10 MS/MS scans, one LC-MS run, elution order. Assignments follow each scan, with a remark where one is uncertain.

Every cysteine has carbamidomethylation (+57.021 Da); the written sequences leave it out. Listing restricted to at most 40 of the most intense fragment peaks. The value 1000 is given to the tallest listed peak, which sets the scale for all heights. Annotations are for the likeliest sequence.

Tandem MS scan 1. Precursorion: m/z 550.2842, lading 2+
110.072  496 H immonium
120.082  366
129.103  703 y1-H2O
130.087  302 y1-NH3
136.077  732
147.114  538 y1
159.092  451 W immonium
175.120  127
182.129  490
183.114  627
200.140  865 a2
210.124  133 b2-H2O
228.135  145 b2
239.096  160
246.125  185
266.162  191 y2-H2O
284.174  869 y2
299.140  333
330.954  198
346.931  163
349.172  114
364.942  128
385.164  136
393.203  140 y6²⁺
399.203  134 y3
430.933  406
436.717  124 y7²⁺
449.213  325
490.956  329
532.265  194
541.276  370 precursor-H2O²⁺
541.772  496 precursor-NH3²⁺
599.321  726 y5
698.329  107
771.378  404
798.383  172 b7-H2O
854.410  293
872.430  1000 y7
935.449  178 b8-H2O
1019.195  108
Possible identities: {"QVSWSLDHK": "very strong, 99%"}
Modifications: none | Molecular formula: C49H74N14O15 | Precursor error: +7.3 ppm | Share of listed intensity explained: 58% | Order not fixed by the main ion series: Q1-V2, S5-L6

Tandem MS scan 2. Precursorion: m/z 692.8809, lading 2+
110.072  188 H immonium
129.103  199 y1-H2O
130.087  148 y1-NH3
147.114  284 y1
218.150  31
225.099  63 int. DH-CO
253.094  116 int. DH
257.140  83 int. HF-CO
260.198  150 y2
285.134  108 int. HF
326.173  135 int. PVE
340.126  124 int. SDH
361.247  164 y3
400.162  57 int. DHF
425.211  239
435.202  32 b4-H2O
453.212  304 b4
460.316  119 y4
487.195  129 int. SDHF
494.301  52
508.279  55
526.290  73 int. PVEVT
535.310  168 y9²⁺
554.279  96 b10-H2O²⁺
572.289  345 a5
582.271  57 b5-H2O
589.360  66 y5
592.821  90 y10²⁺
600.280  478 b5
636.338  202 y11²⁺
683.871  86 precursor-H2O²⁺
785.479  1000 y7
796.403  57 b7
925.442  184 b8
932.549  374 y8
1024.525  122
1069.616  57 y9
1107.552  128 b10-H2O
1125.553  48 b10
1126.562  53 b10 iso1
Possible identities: {"ISDHFPVEVTLK": "very strong, 99%"}
Modifications: none | Molecular formula: C64H101N15O19 | Precursor error: +5.4 ppm | Share of listed intensity explained: 92% | Order not fixed by the main ion series: P6-V7

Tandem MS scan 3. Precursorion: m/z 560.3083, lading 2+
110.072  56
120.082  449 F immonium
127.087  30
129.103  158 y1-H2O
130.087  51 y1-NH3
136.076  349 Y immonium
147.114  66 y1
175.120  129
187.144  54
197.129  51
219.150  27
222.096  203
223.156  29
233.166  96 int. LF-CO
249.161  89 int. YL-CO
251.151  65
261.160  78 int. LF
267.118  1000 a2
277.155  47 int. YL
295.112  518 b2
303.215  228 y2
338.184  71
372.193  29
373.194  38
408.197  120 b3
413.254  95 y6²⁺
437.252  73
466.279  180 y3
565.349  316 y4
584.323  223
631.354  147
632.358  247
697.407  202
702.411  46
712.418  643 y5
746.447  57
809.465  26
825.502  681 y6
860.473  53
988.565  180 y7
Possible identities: {"MYLFVYRK": "very strong, 99%"}
Modifications: none | Molecular formula: C55H82N12O11S | Precursor error: +6.6 ppm | Share of listed intensity explained: 74% | Order not fixed by the main ion series: none

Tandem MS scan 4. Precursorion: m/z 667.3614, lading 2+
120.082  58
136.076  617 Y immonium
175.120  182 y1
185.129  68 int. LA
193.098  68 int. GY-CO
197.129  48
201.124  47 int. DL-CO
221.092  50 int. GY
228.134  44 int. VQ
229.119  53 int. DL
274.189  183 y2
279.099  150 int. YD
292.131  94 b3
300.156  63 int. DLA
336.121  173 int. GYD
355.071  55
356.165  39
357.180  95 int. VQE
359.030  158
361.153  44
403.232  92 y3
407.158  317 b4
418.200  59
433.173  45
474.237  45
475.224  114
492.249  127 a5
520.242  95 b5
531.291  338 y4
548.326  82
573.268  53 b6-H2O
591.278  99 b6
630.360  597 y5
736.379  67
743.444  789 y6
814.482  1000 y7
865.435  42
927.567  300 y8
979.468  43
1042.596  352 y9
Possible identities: {"AGYDLALVQEVR": "very strong, 99%"}
Modifications: none | Molecular formula: C59H96N16O19 | Precursor error: +3.4 ppm | Share of listed intensity explained: 87% | Order not fixed by the main ion series: A1-Y3

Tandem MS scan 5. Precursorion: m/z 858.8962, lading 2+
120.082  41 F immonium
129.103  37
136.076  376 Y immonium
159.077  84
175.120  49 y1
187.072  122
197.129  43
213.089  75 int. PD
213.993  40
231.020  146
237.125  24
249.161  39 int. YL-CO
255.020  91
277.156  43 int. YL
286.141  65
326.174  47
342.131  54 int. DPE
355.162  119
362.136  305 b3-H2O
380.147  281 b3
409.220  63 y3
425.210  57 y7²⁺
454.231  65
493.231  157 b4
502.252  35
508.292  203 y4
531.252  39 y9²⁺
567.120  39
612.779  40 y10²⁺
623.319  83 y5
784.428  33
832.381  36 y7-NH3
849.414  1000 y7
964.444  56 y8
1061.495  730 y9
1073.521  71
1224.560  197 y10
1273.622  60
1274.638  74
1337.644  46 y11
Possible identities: {"DTYLYPDPEDVFSR": "very strong, 99%"}
Modifications: none | Molecular formula: C78H109N17O27 | Precursor error: +5.8 ppm | Share of listed intensity explained: 77% | Order not fixed by the main ion series: D1-Y3, P8-E9, F12-S13

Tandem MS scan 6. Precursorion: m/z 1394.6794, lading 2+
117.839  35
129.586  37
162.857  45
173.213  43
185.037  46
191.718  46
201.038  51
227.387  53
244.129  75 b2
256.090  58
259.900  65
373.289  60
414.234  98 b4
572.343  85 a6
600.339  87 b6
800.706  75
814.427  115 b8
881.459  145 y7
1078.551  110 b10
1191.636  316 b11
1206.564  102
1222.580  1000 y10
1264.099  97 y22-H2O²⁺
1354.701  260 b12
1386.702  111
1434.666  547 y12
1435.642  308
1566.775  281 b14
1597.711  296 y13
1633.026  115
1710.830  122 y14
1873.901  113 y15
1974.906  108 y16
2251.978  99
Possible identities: {"KDAVSVVDTYLYPDPEDVFSREPF": "strong, 90%"}
Modifications: none | Molecular formula: C128H186N28O42 | Precursor error: +5.8 ppm | Share of listed intensity explained: 74% | Order not fixed by the main ion series: K1-D2, A3-V4, S5-V6, V7-D8, P13-D14, P15-D17, V18-F24

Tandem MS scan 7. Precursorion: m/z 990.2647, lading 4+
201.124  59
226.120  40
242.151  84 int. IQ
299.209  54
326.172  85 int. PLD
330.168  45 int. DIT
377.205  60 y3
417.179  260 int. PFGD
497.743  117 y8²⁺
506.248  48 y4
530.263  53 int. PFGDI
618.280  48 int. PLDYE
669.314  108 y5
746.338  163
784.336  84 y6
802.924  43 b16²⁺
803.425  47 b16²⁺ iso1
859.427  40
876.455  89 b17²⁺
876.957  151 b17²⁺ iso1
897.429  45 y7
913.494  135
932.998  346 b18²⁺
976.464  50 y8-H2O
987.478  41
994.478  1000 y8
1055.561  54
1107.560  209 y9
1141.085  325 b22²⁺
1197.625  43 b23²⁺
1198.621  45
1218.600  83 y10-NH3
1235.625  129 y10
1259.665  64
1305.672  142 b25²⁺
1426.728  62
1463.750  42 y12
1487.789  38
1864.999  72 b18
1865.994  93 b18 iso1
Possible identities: {"VGGLAEEVDDKVLHAAFIPFGDITDIQIPLDYETEK": "strong, 90%"}
Modifications: none | Molecular formula: C180H277N41O59 | Precursor error: +9.1 ppm | Share of listed intensity explained: 83% | Order not fixed by the main ion series: V1-A16, P19-D22, T34-K36

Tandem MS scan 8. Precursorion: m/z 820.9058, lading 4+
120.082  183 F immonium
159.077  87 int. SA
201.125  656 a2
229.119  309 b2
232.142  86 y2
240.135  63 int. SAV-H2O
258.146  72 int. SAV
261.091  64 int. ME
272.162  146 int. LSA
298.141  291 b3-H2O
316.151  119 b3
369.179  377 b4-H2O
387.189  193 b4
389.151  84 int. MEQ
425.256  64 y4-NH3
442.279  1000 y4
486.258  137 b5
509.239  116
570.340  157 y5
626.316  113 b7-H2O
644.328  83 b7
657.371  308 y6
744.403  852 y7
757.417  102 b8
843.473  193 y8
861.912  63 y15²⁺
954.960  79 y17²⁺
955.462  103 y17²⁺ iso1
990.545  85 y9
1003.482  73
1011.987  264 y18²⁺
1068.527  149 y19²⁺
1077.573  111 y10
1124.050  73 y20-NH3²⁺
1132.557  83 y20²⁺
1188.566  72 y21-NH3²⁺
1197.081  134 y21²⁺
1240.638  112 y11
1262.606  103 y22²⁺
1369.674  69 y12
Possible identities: {"DLSAVSALMEQINSVSEHEYSFVSSQPLGR": "very strong, 99%"}
Modifications: none | Molecular formula: C141H222N38O50S | Precursor error: +6.8 ppm | Share of listed intensity explained: 97% | Order not fixed by the main ion series: D1-L2, S6-A7, S14-V15, S16-H18, P27-L28, G29-R30

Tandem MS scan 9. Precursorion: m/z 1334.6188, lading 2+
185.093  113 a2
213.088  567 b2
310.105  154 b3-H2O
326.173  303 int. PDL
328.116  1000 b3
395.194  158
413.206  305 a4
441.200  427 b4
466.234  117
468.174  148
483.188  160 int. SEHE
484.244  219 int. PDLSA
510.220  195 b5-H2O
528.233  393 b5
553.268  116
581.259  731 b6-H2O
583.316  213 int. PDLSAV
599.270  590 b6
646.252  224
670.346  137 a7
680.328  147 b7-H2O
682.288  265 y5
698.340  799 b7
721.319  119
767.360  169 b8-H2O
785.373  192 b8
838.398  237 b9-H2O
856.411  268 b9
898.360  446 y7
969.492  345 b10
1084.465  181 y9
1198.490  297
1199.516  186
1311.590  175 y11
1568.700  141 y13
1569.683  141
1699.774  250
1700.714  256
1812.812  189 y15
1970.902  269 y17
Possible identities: {"DPDLSAVSALMEQINSVSEHEYSF": "very strong, 99%"}
Modifications: none | Molecular formula: C115H174N28O43S | Precursor error: +8.2 ppm | Share of listed intensity explained: 82% | Order not fixed by the main ion series: D1-P2, E12-Q13, I14-N15, S16-V17, S18-E19, H20-F24

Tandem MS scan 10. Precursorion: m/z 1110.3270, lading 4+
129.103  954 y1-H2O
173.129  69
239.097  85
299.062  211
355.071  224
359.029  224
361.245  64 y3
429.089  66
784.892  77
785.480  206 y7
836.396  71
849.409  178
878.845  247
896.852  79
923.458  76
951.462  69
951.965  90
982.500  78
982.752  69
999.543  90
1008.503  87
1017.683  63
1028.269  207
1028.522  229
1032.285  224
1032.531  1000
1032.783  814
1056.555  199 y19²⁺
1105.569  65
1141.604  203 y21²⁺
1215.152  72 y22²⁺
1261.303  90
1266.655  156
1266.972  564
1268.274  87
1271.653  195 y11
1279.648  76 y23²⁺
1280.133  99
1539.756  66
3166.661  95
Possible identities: {"RRSLKPQSATVHDFQEEFGLDQTQALAISDHFPVEVTLK": "weak, 60%"}

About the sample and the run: Biological source: Homo sapiens. These are HCD spectra.